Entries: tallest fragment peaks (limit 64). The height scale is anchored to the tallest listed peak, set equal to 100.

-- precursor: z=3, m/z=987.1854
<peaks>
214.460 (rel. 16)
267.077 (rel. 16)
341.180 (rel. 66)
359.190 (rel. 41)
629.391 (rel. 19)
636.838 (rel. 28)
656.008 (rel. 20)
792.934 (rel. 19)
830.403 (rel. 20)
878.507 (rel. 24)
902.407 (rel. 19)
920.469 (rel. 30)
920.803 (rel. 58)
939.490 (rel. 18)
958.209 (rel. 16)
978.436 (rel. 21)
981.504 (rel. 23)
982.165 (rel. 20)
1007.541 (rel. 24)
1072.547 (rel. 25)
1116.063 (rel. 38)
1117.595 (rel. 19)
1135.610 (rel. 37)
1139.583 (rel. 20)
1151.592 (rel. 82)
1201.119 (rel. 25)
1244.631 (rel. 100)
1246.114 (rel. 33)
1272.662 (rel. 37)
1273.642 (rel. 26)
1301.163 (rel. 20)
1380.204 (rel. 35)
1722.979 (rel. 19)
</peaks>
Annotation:
y8+: 878.51
y9+: 1007.54
y10+: 1135.61
y11+: 1272.66
y11++: 636.84
y14++: 792.93
y17++: 939.49
y19++: 1072.55
y20++: 1116.06
y21++: 1151.59
y22++: 1201.12
y23++: 1244.63
y24++: 1301.16
y26++: 1380.20
y26+++: 920.47
b4+: 359.19
y10-H2O+: 1117.60
b4-H2O+: 341.18
precursor-NH3+++: 981.50
y26+++ isotope: 920.80
Candidate: SISAISVASHEVGHALQHQESYGALVLR (90%)
Chemical formula: C129H207N39O41 | Intensity explained: 74% | Bond coverage: 13 of 27 | Measured neutral mass: 2958.534 Da | Order not shown by the fragments: S1-I2, S3-A4, H10-E11, V12-H14, A15-Q17, S21-R28

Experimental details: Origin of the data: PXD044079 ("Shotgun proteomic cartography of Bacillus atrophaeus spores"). The sample was prepared from Bacillus atrophaeus ATCC 9372. The sample: strain: ATCC 9372; material: spores; extract: SDS-PAGE single band, trypsin digest. Digestion enzyme: trypsin. For these measurements the instrument was Q Exactive HF.